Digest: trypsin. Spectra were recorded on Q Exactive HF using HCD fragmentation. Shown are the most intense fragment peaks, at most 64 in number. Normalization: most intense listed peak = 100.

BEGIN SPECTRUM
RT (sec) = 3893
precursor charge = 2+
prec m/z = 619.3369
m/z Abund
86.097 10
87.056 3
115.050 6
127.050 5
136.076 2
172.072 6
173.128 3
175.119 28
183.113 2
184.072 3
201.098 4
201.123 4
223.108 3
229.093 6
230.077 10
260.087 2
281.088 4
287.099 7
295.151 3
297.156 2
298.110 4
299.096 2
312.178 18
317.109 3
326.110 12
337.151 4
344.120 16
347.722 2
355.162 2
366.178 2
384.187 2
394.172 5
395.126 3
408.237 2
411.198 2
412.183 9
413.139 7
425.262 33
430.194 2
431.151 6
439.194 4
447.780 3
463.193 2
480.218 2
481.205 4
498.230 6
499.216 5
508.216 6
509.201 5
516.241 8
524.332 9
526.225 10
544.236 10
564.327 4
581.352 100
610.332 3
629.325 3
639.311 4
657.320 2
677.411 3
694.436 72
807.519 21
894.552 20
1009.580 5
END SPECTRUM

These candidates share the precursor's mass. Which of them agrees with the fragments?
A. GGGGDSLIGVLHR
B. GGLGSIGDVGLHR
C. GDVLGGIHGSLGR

The answer is A, GGGGDSLIGVLHR. Matched b and y ion counts: 18 for A, 6 for B and 1 for C.

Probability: 99%
Peak identities: y1 (175.12) | y2 (312.18) | y3 (425.26) | y4 (524.33) | y5 (581.35) | y6 (694.44) | y6++ (347.72) | y7 (807.52) | y8 (894.55) | y8++ (447.78) | y9 (1009.58) | b2 (115.05) | b3 (172.07) | b4 (229.09) | b5 (344.12) | b6 (431.15) | b7 (544.24) | b8 (657.32) | y2-NH3 (295.15) | y3-NH3 (408.24) | y5-NH3 (564.33) | y6-NH3 (677.41) | b5-H2O (326.11) | b6-H2O (413.14) | b7-H2O (526.23) | b8-H2O (639.31) | a2 (87.06) | a4 (201.10) | a7 (516.24) | a8 (629.33) | precursor-H2O++ (610.33) | internal SL-CO (173.13) | internal SL-H2O (183.11) | internal SL (201.12) | internal GGD (230.08) | internal GDS (260.09) | internal GGGD (287.10) | internal GGDS (317.11) | imm. L/I (86.10)